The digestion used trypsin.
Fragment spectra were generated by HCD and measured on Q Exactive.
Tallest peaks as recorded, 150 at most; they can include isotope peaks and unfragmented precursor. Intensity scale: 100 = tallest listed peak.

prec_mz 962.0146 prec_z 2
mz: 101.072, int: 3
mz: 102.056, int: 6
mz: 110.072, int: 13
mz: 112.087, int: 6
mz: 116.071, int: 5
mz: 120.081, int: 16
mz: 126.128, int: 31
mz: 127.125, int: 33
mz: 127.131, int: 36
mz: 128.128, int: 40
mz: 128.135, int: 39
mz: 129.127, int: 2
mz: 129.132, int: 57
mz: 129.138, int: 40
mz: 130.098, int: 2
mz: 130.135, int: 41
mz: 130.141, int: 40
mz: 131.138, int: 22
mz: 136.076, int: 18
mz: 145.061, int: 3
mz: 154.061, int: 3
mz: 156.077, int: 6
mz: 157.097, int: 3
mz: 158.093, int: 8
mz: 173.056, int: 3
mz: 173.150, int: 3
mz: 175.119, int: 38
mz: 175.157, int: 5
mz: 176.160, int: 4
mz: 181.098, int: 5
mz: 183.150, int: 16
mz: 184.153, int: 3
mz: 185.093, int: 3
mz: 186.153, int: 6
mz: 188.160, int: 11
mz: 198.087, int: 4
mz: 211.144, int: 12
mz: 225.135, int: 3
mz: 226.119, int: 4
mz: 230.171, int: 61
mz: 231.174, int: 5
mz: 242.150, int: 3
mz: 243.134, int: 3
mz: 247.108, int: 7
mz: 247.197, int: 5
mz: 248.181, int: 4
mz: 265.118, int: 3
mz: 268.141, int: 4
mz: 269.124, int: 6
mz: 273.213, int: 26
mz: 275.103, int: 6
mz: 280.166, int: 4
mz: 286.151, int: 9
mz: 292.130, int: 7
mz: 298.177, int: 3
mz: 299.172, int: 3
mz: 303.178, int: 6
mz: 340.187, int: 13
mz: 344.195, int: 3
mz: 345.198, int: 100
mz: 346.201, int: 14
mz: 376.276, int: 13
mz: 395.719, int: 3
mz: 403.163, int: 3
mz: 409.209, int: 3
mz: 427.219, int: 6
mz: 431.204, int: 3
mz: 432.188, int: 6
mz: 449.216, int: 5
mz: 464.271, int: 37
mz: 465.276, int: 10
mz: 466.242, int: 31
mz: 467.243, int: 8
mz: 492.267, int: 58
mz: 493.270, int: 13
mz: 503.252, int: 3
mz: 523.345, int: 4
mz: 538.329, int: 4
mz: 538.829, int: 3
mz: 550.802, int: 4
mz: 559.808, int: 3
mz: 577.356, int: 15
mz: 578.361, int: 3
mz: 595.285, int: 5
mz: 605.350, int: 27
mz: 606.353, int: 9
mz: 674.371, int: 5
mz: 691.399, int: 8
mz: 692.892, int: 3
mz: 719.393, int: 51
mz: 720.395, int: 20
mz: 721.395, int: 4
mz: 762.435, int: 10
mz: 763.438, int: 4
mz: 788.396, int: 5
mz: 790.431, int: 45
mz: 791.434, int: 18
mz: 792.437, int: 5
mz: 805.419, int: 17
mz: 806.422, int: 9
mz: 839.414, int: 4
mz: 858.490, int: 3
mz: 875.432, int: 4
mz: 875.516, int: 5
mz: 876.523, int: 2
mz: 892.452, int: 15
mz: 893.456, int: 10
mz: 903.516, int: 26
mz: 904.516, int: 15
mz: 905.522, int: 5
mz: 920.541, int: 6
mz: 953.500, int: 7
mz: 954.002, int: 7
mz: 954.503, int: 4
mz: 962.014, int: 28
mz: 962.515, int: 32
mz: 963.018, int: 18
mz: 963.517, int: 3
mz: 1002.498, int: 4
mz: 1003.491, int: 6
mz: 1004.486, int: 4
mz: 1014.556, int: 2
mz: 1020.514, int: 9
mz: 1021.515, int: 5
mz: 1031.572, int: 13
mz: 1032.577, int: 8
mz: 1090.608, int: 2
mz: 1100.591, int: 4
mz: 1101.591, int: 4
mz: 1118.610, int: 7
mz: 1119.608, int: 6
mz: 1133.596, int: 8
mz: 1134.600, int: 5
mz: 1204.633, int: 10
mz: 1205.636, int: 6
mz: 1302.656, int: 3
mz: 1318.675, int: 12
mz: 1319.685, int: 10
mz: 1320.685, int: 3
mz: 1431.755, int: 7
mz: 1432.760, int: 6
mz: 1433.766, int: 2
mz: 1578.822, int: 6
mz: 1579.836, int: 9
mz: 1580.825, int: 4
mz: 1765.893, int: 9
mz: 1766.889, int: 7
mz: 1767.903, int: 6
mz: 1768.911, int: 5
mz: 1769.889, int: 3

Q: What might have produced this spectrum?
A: [+229.1629]-DFLNALQSPIEYQR
Match confidence: 99%

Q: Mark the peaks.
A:
| m/z | ion |
|---|---|
| 175.119 | y1 +R |
| 303.178 | y2 +Q |
| 466.242 | y3 +Y |
| 595.285 | y4 +E |
| 805.419 | y6 +PI |
| 892.452 | y7 +S |
| 1020.514 | y8 +Q |
| 1133.596 | y9 +L |
| 1204.633 | y10 +A |
| 1318.675 | y11 +N |
| 1431.755 | y12 +L |
| 1578.822 | y13 +F |
| 345.198 | b1 +[+229.1629]-D |
| 492.267 | b2 +F |
| 605.350 | b3 +L |
| 719.393 | b4 +N |
| 790.431 | b5 +A |
| 903.516 | b6 +L |
| 1031.572 | b7 +Q |
| 1118.610 | b8 +S |
| 158.093 | y1-NH3 |
| 286.151 | y2-NH3 |
| 449.216 | y3-NH3 |
| 788.396 | y6-NH3 |
| 875.432 | y7-NH3 |
| 1002.498 | y8-H2O |
| 1003.491 | y8-NH3 |
| 1014.556 | b7-NH3 |
| 1100.591 | b8-H2O |
| 464.271 | a2 |
| 577.356 | a3 |
| 691.399 | a4 |
| 762.435 | a5 |
| 875.516 | a6 |
| 1090.608 | a8 |
| 953.500 | p-NH3^2 |
| 962.014 | p^2 |
| 157.097 | int SP-CO |
| 183.150 | int PI-CO |
| 185.093 | int SP |
| 211.144 | int PI |
| 242.150 | int LQ |
| 243.134 | int IE |
| 280.166 | int SPI-H2O |
| 292.130 | int YQ |
| 298.177 | int SPI |
| 299.172 | int LNA |
| 340.187 | int PIE |
| 427.219 | int SPIE |
| 503.252 | int PIEY |
| 101.072 | imm Q |
| 102.056 | imm E |
| 112.087 | imm R-NH3 |
| 120.081 | imm F |
| 136.076 | imm Y |
| 230.171 | cleaved tag |
| 126.128 | reporter ion |
| 127.125 | reporter ion |
| 127.131 | reporter ion |
| 128.128 | reporter ion |
| 128.135 | reporter ion |
| 129.127 | reporter ion |
| 129.132 | reporter ion |
| 129.138 | reporter ion |
| 130.135 | reporter ion |
| 130.141 | reporter ion |
| 131.138 | reporter ion |
| 184.153 | int PI-CO isotope |
| 231.174 | cleaved tag isotope |
| 346.201 | b1 isotope |
| 465.276 | a2 isotope |
| 467.243 | y3 isotope |
| 493.270 | b2 isotope |
| 578.361 | a3 isotope |
| 606.353 | b3 isotope |
| 720.395 | b4 isotope |
| 721.395 | b4 2nd isotope |
| 763.438 | a5 isotope |
| 791.434 | b5 isotope |
| 792.437 | b5 2nd isotope |
| 806.422 | y6 isotope |
| 876.523 | a6 isotope |
| 893.456 | y7 isotope |
| 904.516 | b6 isotope |
| 905.522 | b6 2nd isotope |
| 954.002 | p-NH3^2 isotope |
| 954.503 | p-NH3^2 2nd isotope |
| 962.515 | p^2 isotope |
| 963.018 | p^2 2nd isotope |
| 963.517 | p^2 3rd isotope |
| 1004.486 | y8-NH3 isotope |
| 1021.515 | y8 isotope |
| 1032.577 | b7 isotope |
| 1101.591 | b8-H2O isotope |
| 1119.608 | b8 isotope |
| 1134.600 | y9 isotope |
| 1205.636 | y10 isotope |
| 1319.685 | y11 isotope |
| 1320.685 | y11 2nd isotope |
| 1432.760 | y12 isotope |
| 1433.766 | y12 2nd isotope |
| 1579.836 | y13 isotope |

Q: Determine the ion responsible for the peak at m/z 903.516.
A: What appears at m/z 903.516 is b6, namely the first 6 residues (DFLNAL), charge 1+.

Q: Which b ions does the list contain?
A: b1, b2, b3, b4, b5, b6, b7 and b8.